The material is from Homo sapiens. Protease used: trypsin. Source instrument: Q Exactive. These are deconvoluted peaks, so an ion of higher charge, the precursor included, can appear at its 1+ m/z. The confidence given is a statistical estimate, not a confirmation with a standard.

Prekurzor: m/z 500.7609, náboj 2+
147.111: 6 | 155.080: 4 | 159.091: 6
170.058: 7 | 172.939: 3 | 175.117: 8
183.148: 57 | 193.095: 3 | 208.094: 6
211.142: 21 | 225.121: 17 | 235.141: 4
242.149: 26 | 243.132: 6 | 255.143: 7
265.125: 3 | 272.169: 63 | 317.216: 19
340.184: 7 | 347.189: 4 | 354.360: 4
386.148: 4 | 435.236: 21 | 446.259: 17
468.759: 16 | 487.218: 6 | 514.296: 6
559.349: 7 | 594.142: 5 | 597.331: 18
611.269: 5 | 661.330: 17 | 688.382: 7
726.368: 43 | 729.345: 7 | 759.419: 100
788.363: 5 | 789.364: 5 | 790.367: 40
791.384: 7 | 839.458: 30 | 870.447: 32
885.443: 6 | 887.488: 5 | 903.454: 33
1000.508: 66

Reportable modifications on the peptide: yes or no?
Yes, the peptide is modified: oxidation on M4.

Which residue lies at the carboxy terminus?
Arginine (R).

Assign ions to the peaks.
y1+ 175.117; y2+ 272.169; y4+ 514.296; y5+ 661.330; y6+ 790.367; y7+ 903.454; b2+ 211.142; b3+ 340.184; b4+ 487.218; b6+ 729.345; y2-NH3+ 255.143; y5-CH4SO+ 597.331; y6-CH4SO+ 726.368; y7-CH4SO+ 839.458; y7-H2O+ 885.443; a2+ 183.148; p-CH4SO++ 468.759; p+ 1000.508

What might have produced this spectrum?
  PLEM[Oxidation]IEPR - 99%

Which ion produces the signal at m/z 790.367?
m/z 790.367 is y6+: the last 6 residues (EMIEPR), charge 1+.

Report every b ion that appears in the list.
b2, b3, b4 and b6.